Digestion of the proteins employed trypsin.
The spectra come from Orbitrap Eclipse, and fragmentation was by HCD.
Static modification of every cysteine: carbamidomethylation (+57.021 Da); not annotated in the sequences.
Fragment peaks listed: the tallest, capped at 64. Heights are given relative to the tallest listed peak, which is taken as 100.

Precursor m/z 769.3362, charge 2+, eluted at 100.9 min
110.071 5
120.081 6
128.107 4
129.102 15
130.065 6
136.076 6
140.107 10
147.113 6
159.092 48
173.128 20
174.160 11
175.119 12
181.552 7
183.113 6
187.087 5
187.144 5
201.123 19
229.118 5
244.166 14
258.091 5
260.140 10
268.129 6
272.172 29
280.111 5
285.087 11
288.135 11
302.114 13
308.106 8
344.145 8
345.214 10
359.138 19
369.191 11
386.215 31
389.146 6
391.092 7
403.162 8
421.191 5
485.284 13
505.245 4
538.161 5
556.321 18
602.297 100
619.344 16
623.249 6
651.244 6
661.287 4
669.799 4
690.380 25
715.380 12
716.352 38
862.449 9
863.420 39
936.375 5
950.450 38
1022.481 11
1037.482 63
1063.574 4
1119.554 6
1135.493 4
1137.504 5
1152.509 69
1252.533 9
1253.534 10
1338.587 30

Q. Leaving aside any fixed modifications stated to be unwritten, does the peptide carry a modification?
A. Yes, it carries deamidation on N4.

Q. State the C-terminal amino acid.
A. K = lysine.

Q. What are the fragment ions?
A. 147.113 y1+ +K, 244.166 y2+ +P, 345.214 y3+ +T, 505.245 y4+ +C, 602.297 y5+ +P, 715.380 y6+ +I, 862.449 y7+ +F, 1022.481 y8+ +C, 1137.504 y9+ +D, 1252.533 y10+ +N(deam), 936.375 b8+, 129.102 y1-H2O+, 268.129 b3-H2O+, 344.145 int(DLN(deam)), 359.138 int(PCT), 391.092 int(N(deam)DC), 421.191 int(CFI), 538.161 int(N(deam)DCF), 120.081 imm(F), 1253.534 y10+ isotope

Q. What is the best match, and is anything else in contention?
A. GDLN(deam)DCFIPCTPK
Est. probability: 0.99
Other possibilities: none close

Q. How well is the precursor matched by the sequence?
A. The m/z should be 769.3367 in theory, so the error is -0.7 ppm.

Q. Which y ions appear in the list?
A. y1, y2, y3, y4, y5, y6, y7, y8, y9 and y10.

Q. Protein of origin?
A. C-1-tetrahydrofolate synthase, cytoplasmic (MTHFD1, P11586, Homo sapiens), residues 138 to 150.